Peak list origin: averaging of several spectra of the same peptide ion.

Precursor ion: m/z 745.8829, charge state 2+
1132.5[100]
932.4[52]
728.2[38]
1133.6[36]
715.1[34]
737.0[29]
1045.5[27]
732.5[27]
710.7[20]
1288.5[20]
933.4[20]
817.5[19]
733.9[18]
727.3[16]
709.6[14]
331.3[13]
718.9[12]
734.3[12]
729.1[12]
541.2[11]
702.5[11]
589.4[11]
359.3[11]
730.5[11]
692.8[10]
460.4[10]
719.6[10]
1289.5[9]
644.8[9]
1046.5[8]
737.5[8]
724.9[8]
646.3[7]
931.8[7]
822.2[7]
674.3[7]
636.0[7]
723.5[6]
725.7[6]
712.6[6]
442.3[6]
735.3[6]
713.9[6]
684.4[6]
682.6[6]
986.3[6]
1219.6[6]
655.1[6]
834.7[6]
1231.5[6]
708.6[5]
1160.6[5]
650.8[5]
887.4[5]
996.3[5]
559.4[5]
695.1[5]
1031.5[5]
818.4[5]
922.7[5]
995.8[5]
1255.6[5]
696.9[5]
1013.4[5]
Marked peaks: 331.3 = y3, 460.4 = y4, 589.4 = y5, 702.5 = y6, 817.5 = y7, 932.4 = y8, 1045.5 = y9, 1132.5 = y10, 644.8 = y12++, 359.3 = b4, 559.4 = b6, 674.3 = b7, 1031.5 = b10, 1160.6 = b11, 442.3 = y4-H2O, 684.4 = y6-H2O, 1255.6 = b12-H2O, 737.0 = precursor-H2O++, 818.4 = y7 isotope, 933.4 = y8 isotope, 1046.5 = y9 isotope, 1133.6 = y10 isotope
Peptide matches:
#1 TTGVSLDDLEELAK (prob. 99%)
Monoisotopic mass: 1489.7512 Da
Matched intensity: 48%
Residues the ladder does not order: G3-V4, L12-K14

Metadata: Sample species: Schizosaccharomyces pombe. Method used for fragmentation: CID. Low-resolution MS/MS; allow 0.5 m/z on fragment masses.